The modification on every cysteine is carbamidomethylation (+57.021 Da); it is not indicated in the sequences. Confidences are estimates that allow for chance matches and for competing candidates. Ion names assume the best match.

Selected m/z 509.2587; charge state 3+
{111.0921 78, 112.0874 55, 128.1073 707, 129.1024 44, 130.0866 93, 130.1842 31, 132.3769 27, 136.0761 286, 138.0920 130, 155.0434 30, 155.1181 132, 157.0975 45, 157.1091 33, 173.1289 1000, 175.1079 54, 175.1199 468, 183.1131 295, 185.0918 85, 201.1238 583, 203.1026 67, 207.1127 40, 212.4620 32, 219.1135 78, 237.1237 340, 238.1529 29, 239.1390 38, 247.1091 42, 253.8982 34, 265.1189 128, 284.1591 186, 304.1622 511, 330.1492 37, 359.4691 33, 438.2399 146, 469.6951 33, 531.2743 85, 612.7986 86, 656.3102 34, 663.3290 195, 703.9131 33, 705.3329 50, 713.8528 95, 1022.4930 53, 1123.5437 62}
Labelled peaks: 112.0874 [Imm-R-NH3], 136.0761 [Imm-Y], 157.1091 [y(1)-H2O], 173.1289 [a(2)], 175.1079 [internal TT-CO], 175.1199 [y(1)], 183.1131 [b(2)-H2O], 185.0918 [internal TT-H2O], 201.1238 [b(2)], 203.1026 [internal TT], 237.1237 [internal TY-CO], 247.1091 [internal TY-H2O], 265.1189 [internal TY], 284.1591 [b(3)-H2O], 304.1622 [y(2)], 438.2399 [y(7)++], 531.2743 [y(9)++], 612.7986 [y(10)++], 663.3290 [y(11)++], 705.3329 [y(12)-NH3++], 713.8528 [y(12)++]
Hits:
1. VTTYADGTKREER, confident
Mods: none; Molecular formula: C63H104N20O24; Calculated monoisotopic mass: 1524.7532 Da; Precursor mass error: +0.7 ppm; Share of listed intensity explained: 72%; Backbone bonds with an ion: 7 of 12; Species: Leishmania tarentolae; Precursor neutral mass: 1524.754 Da

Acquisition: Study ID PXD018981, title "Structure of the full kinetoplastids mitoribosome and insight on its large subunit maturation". The study's record names Leishmania tarentolae and Trypanosoma cruzi cruzi. The protein sample was treated with trypsin for digestion. Acquired on Q Exactive with HCD.